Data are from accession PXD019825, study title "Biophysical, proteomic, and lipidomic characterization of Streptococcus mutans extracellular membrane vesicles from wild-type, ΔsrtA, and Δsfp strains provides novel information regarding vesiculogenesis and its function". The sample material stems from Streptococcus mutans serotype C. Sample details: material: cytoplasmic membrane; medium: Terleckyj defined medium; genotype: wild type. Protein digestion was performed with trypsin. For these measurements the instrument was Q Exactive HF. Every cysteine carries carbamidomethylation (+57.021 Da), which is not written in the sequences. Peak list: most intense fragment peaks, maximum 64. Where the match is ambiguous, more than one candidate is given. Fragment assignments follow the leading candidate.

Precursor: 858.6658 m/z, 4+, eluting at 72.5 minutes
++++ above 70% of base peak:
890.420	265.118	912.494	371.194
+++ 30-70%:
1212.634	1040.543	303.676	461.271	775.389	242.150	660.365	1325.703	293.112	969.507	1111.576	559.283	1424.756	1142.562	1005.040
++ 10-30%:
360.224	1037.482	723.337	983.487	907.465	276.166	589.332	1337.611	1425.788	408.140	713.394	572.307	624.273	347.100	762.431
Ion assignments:
mz,ion
360.224,y3+ +NVK
461.271,y4+ +T
589.332,y5+ +Q
660.365,y6+ +A
775.389,y7+ +D
890.420,y8+ +D
1037.482,y9+ +F
1337.611,y12+ +EGN
242.150,b2+ +IQ
371.194,b3+ +E
572.307,y5-NH3+
What it could be: {"IQELQM(ox)TTQVGDNTHVVAIEGNFDDAQTNVK": "90%"}
Modifications: oxidation on M6 | Bond coverage: 10 of 30 | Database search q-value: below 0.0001 | Protein: Threonine synthase (IGS65_007990, A0AAX1K1Z2) | Precursor neutral mass: 3430.634 Da
Looks chimeric with: YEDCADADLVVITAGAPQKPGETR (3+, m/z 859.41): y2+ 276.166, b2+ 293.112, b3+ 408.140, y5+ 559.283, y8+ 912.494, y10+ 1040.543, y12+ 1212.634